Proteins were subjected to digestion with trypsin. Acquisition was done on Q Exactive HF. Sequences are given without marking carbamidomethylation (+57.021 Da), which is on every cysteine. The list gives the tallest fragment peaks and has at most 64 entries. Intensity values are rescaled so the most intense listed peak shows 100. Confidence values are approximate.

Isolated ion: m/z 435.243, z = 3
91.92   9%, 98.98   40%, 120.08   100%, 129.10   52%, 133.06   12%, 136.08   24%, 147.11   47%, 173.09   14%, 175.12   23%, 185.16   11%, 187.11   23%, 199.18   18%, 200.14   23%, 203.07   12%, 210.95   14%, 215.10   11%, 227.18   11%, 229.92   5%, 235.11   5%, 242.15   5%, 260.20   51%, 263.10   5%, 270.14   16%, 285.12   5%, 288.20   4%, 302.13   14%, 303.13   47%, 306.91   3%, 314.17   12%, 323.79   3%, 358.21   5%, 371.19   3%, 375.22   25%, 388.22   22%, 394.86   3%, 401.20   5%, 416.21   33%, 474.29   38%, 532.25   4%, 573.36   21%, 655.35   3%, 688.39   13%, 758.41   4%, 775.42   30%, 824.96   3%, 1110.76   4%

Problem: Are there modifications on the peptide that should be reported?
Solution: No, none to report.

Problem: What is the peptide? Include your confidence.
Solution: TSNILSDVVDLK
Probability: 99%

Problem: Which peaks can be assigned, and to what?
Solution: 129.10 y1-H2O, 147.11 y1, 260.20 y2, 285.12 b3-H2O, 302.13 internal-SDV, 303.13 b3, 314.17 internal-DVV, 375.22 y3, 388.22 a4, 401.20 internal-SDVV, 416.21 b4, 474.29 y4, 573.36 y5, 688.39 y6, 775.42 y7

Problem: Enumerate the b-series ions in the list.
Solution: b3 and b4.